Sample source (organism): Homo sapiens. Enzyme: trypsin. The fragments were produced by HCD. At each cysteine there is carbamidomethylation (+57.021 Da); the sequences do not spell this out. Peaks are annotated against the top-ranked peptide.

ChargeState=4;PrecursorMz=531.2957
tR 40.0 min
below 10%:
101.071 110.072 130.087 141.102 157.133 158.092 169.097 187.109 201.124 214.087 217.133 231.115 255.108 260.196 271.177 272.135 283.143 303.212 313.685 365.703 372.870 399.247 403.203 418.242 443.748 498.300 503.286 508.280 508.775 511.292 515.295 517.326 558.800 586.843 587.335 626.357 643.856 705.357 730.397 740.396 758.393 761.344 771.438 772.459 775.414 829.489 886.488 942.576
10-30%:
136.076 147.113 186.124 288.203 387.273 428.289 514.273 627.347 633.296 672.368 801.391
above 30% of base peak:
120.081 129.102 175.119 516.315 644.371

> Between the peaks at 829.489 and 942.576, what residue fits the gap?
A difference of 113.087 is observed; it matches leucine or isoleucine (L/I), residue mass 113.084.

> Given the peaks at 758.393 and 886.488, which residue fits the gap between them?
With a residue mass of 128.095, lysine (K) matches the gap of 128.095.

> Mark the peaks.
175.119 (y1); 288.203 (y2); 387.273 (y3); 516.315 (y4); 644.371 (y5); 829.489 (y7); 942.576 (y8); 272.135 (b2); 514.273 (b4); 758.393 (b6); 886.488 (b7); 443.748 (b7++); 158.092 (y1-NH3); 271.177 (y2-NH3); 498.300 (y4-H2O); 626.357 (y5-H2O); 627.347 (y5-NH3); 313.685 (y5-H2O++); 255.108 (b2-NH3); 508.280 (b8-H2O++); 730.397 (a6); 515.295 (p-CH4SO++++); 186.124 (internal GK); 399.247 (internal RNK); 101.071 (imm(Q)); 120.081 (imm(F))

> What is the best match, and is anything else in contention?
DRNKPFKFM(+15.99)LGKQEVIR - very high

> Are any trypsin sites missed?
Yes, 3; the enzyme did not cut after R2, K7 and K12.

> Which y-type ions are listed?
y1, y2, y3, y4, y5, y7 and y8.

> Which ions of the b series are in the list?
b2, b4, b6 and b7.

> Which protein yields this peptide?
Peptidyl-prolyl cis-trans isomerase FKBP1A (FKBP1A, P62942), residues 42 to 58 (not unique: other genes encoding it, 1).